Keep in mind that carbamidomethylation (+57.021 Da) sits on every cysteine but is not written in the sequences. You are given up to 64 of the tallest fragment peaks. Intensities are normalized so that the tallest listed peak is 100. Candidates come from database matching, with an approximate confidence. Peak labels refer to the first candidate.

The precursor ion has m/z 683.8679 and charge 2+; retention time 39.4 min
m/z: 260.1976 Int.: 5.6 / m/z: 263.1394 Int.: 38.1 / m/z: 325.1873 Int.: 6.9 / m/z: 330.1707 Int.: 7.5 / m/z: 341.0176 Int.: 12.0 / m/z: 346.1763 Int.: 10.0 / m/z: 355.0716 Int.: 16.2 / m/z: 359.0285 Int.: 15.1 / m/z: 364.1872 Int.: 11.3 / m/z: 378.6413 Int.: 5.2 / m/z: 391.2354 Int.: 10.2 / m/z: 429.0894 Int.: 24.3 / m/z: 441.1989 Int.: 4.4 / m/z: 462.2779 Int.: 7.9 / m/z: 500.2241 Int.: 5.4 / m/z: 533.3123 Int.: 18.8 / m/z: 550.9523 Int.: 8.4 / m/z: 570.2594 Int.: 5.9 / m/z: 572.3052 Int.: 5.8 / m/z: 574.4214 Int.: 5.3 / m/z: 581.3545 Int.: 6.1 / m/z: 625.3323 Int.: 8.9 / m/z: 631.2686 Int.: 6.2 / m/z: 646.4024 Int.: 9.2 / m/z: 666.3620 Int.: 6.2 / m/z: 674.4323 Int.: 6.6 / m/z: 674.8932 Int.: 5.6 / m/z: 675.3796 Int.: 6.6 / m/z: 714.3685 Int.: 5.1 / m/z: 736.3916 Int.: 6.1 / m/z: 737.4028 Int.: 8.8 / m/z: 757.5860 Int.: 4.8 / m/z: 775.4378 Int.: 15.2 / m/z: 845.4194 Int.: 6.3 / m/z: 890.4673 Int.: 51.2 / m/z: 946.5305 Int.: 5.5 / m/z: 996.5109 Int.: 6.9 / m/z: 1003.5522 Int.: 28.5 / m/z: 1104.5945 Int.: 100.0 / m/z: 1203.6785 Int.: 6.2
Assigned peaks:
  260.1976 y2
  263.1394 b2
  346.1763 b3-H2O
  364.1872 b3
  391.2354 y3
  462.2779 y4
  533.3123 y5
  646.4024 y6
  775.4378 y7
  890.4673 y8
  1003.5522 y9
  1104.5945 y10
  1203.6785 y11
Peptide call: YVTLDEIAAMIK (very strong)
Calculated monoisotopic mass: 1365.7214 Da | Organism: Myxococcus xanthus | Observed mass: 1365.721 Da | Order taken from the database: I11-K12

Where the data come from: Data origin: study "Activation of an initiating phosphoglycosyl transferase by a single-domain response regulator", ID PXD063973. This one is from Myxococcus xanthus DK 1622. Conditions of this sample: strain: DK1622 background; material: cells. Enzyme used for proteolysis: trypsin. For these measurements the instrument was Orbitrap Exploris 480 and fragmentation was done by HCD.